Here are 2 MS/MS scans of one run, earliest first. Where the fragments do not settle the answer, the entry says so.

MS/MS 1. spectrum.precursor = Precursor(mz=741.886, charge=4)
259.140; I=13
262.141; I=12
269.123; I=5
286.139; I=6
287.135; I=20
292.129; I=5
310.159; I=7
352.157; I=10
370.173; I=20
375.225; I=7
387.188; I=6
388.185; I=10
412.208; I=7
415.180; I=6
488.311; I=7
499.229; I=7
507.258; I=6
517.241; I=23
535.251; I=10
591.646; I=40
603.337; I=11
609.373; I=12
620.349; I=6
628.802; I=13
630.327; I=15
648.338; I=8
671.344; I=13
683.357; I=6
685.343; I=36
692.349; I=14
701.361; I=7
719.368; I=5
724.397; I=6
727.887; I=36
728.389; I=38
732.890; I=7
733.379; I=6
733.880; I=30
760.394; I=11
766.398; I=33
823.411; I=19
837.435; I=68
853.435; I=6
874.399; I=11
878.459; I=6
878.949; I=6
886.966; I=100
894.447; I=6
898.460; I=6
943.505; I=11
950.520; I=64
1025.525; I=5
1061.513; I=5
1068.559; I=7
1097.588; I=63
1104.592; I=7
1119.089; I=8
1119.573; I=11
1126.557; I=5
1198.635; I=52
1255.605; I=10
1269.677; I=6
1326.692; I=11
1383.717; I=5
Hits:
  LTN[Deamidated]GIEVTSYIPGVGHNLQEHSVVMIR [0.50]
Ions assigned: {"286.139": "internal N[Deamidated]GI", "387.188": "b4", "415.180": "internal N[Deamidated]GIE", "507.258": "y13^3", "591.646": "y16^3", "728.389": "b7", "760.394": "y13^2", "878.459": "y16-NH3^2", "886.966": "y16^2", "898.460": "b9-H2O", "943.505": "y17^2", "1061.513": "b10-H2O", "1068.559": "y19^2", "1119.089": "y20^2"}

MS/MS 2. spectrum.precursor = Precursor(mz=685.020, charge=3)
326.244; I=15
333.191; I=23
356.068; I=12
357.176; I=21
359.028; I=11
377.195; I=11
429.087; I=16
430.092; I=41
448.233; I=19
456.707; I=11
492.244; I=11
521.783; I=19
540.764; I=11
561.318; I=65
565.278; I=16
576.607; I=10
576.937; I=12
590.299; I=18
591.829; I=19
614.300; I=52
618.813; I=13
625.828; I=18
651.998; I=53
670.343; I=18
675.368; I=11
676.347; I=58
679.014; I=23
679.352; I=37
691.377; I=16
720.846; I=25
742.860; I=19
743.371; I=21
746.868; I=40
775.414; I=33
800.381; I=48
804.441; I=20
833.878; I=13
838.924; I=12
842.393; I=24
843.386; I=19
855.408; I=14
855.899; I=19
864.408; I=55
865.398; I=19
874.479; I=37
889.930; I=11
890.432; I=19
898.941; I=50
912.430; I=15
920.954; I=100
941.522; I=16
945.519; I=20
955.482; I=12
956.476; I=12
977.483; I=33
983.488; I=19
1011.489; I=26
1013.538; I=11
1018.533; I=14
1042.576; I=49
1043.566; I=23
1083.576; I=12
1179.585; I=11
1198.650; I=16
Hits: no reliable match

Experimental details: Sampled organism(s): Myxococcus xanthus. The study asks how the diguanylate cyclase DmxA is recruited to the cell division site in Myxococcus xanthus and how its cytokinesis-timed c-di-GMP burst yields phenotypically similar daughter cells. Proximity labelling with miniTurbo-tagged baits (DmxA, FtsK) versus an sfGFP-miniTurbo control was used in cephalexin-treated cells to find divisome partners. Protease for the digest: trypsin. Run on Orbitrap Exploris 480, fragmented with HCD.